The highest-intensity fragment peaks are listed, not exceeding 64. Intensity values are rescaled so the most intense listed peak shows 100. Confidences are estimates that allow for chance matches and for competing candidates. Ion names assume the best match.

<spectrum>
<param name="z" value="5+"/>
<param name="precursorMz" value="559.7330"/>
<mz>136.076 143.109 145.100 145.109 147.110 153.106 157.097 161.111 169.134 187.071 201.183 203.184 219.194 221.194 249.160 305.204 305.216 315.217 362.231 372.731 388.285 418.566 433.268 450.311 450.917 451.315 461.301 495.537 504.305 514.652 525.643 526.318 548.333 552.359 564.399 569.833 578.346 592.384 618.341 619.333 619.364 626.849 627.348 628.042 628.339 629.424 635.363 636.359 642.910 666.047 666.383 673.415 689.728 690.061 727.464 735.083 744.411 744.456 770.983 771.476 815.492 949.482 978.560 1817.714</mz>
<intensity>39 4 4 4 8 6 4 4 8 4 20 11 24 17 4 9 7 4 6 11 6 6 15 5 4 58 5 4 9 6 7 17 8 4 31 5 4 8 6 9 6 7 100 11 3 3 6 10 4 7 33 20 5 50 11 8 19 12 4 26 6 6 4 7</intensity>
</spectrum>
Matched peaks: 451.315 = y(1) +K[+304.2054], 564.399 = y(2) +L, 727.464 = y(3) +Y, 673.415 = y(6)++ +K[+304.2054]DA, 771.476 = y(8)++ +PV, 514.652 = y(8)+++, 362.231 = b(1) +[+304.2054]-G, 433.268 = b(2) +A, 504.305 = b(3) +A, 619.333 = b(4) +D, 526.318 = b(5)++ +K[+304.2054], 569.833 = b(6)++ +S, 627.348 = b(7)++ +D, 628.042 = b(10)+++ +PVK[+304.2054], 666.383 = b(11)+++ +D, 690.061 = b(12)+++ +A, 744.411 = b(13)+++ +Y, 618.341 = b(7)-H2O++, 187.071 = int(AD), 548.333 = int(DK[+304.2054]), 619.364 = int(ADK[+304.2054]), 629.424 = int(PVK[+304.2054]), 635.363 = int(DK[+304.2054]S), 744.456 = int(DPVK[+304.2054]), 815.492 = int(PVK[+304.2054]DA), 978.560 = int(PVK[+304.2054]DAY), 136.076 = immonium Y, 305.216 = cleaved tag
Possible sequences:
1. [+304.2054]-GAADK[+304.2054]SDPVK[+304.2054]DAYLK[+304.2054] (99%)
Modified residues: an iTRAQ 8-plex tag on the N-terminus, an iTRAQ 8-plex tag on K5, an iTRAQ 8-plex tag on K10 and an iTRAQ 8-plex tag on K15
Elemental formula: C97[13C]28H208N30[15N]4O36
Calculated mass: 2793.6311 Da
Precursor error: -0.9 ppm
Share of listed intensity explained: 67%

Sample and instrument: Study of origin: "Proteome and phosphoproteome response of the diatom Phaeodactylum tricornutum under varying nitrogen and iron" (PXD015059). The sample under study is from Phaeodactylum tricornutum. The sample: material: cells; fraction: fraction 2. For these measurements the instrument was LTQ Orbitrap Velos.